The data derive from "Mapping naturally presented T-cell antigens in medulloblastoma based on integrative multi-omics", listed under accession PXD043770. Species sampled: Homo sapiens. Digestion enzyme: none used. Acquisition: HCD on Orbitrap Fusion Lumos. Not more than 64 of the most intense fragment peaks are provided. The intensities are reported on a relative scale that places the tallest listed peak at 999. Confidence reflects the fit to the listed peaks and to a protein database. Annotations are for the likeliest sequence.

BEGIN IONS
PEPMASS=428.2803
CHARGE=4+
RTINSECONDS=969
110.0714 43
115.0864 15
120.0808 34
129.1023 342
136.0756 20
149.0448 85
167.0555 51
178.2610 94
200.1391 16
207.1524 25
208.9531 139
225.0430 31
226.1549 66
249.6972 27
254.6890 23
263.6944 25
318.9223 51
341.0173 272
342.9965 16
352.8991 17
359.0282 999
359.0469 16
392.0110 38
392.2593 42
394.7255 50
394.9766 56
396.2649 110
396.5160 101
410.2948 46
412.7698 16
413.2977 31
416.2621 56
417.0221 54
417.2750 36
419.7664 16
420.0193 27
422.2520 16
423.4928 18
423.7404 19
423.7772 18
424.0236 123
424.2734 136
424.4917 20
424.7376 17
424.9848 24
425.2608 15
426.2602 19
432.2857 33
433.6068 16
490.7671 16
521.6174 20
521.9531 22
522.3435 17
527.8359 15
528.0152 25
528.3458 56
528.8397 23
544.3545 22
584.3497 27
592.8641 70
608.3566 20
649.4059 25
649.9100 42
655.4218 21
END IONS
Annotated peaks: 416.2621 y3 +LRQ, 544.3545 y4 +K, 528.3458 y8^2, 592.8641 y9^2 +E, 649.4059 y10^2 +I, 413.2977 b3 +RKK, 207.1524 b3^2, 263.6944 b4^2 +I, 655.4218 b5 +E, 392.2593 b6^2 +K, 432.2857 b10^3, 584.3497 y9-NH3^2, 254.6890 b4-H2O^2, 423.7772 prec-H2O^4, 424.0236 prec-NH3^4, 424.2734 prec-NH3^4 isotope
Putative peptide: RKKIEKRNLKLRQ
How sure: confident
Alternative assignments: none
Molecular formula: C74H140N28O18
Bond coverage: 6 of 12
Observed mass: 1709.092 Da
Residues whose order the peaks leave open: R1-K3, R7-L9, L11-Q13